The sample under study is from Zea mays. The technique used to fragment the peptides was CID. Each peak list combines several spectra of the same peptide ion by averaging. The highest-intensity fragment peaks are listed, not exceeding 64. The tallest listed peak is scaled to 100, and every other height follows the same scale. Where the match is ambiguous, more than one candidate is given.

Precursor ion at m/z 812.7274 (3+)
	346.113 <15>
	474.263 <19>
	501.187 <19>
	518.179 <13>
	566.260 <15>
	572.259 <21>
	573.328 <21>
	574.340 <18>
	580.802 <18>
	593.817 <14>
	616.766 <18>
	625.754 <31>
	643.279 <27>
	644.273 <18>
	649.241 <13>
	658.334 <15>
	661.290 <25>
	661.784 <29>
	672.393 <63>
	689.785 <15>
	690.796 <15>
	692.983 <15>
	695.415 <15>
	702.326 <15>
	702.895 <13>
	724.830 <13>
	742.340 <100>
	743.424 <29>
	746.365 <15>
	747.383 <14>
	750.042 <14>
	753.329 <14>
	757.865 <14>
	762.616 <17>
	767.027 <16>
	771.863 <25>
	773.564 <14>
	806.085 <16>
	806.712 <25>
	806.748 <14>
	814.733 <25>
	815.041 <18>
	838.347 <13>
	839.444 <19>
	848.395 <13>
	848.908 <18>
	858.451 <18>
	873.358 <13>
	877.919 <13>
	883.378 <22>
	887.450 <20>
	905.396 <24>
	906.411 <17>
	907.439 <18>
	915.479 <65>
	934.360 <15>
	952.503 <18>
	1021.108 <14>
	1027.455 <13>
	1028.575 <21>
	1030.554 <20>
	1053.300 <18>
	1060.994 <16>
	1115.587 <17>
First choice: HFDTAAVYN(deam)TEASLGDAVVEAVR (prob. 99%)
Modified residues: deamidation on N9
Formula: C106H162N28O38
Backbone bonds with an ion: 16 of 22
Order not shown by the fragments: F2-T4, N9-T10, E20-R23
Annotation: [(346.113, "internal-N(deam)TE"), (474.263, "y(4)"), (501.187, "b(4)"), (572.259, "b(5)"), (573.328, "y(5)"), (593.817, "y(12)++"), (616.766, "b(11)-H2O++"), (625.754, "b(11)++"), (643.279, "b(6)"), (644.273, "b(6) iso1"), (658.334, "y(13)++"), (661.290, "b(12)++"), (661.784, "b(12)++ iso1"), (672.393, "y(6)"), (742.340, "b(7)"), (743.424, "y(7)"), (757.865, "y(15)-NH3++"), (767.027, "y(22)+++"), (806.712, "precursor-H2O+++"), (838.347, "b(16)-H2O++"), (858.451, "y(8)"), (905.396, "b(8)"), (906.411, "b(8) iso1"), (915.479, "y(9)"), (1028.575, "y(10)"), (1115.587, "y(11)")]